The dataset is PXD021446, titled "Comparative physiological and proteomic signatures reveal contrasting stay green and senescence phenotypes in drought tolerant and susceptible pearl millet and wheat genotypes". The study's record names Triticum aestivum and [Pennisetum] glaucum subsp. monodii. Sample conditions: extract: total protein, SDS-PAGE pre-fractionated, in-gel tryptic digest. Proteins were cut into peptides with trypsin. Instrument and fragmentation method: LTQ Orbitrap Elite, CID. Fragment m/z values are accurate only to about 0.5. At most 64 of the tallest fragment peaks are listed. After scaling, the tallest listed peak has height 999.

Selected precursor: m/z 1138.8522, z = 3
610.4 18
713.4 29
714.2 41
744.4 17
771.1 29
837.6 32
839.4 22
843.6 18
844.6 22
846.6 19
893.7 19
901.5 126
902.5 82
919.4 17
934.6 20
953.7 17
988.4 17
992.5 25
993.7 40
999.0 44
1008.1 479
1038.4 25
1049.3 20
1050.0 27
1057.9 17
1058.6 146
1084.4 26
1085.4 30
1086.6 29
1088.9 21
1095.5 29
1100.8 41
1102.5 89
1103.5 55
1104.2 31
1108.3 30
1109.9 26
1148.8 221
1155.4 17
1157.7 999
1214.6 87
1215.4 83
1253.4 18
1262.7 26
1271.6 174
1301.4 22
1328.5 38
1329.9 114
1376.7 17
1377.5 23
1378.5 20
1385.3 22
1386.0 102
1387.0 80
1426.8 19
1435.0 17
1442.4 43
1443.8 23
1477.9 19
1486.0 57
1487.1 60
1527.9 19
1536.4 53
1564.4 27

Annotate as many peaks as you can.
713.4  y11²⁺
771.1  y12²⁺
844.6  y13²⁺
901.5  y14²⁺
992.5  y8
1084.4  b11-H2O
1085.4  b11-NH3
1102.5  b11
1103.5  b11 M+1
1148.8  y19-NH3²⁺
1214.6  y20²⁺
1328.5  y22²⁺
1386.0  y23²⁺
1442.4  y24²⁺
1486.0  y25²⁺
1536.4  y26²⁺

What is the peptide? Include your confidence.
#1 NGDGTSLNDLDPTTPDNFDRNYFTNLEVNR | confident

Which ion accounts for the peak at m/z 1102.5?
At m/z 1102.5 the ion is b11, which denotes the first 11 residues (NGDGTSLNDLD), charge 1+.

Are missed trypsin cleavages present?
Yes, 1: after R20.

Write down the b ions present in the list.
b11.

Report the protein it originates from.
Peroxidase (CFC21_099336, A0A9R1LYU4, Triticum aestivum), residues 250 to 279.